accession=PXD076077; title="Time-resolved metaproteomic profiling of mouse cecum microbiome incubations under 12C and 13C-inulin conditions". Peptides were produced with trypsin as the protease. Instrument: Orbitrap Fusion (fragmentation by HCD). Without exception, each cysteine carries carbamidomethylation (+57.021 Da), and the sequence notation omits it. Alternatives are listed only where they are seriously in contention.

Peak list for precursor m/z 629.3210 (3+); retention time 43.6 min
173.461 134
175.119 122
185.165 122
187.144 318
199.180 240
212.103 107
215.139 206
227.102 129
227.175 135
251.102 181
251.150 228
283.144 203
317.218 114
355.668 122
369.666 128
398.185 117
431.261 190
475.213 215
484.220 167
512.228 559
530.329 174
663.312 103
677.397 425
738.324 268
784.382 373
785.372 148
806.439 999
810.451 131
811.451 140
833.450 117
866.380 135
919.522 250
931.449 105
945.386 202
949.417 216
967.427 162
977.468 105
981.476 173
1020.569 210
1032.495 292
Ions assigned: internal TI-CO 187.144; internal NP 212.103; internal TI 215.139; internal PE 227.102; b2 251.150; y3 317.218; b6++ 369.666; b3 398.185; y4 431.261; b8-H2O++ 475.213; b8++ 484.220; b4 512.228; y5 530.329; y6 677.397; b6 738.324; b13++ 785.372; y7 806.439; b7 866.380; y8 919.522; b8-H2O 949.417; b8 967.427; y9 1020.569
Sequence: LHM(+15.99)NPEQTIEFVNAVK (confidence 99%)
Error: +0.4 ppm
Bonds covered: 11 of 15
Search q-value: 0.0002
Order not fixed by the main ion series: L1-H2, P5-E6, A14-K16